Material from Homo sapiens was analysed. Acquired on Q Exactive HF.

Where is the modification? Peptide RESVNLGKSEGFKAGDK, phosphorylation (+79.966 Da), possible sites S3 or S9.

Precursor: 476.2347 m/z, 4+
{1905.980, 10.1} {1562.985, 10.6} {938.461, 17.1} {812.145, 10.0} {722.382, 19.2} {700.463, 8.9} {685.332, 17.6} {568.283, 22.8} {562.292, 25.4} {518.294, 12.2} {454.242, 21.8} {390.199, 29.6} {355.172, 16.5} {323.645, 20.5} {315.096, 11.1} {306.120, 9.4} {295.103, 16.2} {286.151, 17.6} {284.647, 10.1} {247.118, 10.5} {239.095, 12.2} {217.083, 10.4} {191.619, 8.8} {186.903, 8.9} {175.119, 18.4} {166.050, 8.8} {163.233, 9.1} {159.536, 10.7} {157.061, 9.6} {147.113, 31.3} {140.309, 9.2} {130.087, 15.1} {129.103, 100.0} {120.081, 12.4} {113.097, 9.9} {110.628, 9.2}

S3 is the modified position, so the peptide reads RES[Phospho]VNLGKSEGFKAGDK. A modification at S3 accounts for y11^2 at 562.292 and y9 at 938.461, whereas one at S9 does not.

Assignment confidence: confident, 99%
Assigned peaks: 120.081: imm(F) | 129.103: y1-18 | 130.087: y1-17 | 147.113: y1 | 217.083: int SE | 284.647: b5-98^2 | 286.151: b2 | 355.172: b3-98 | 390.199: y4 | 454.242: b4-98 | 518.294: y5 | 562.292: y11^2 | 568.283: b5-98 | 722.382: y7 | 938.461: y9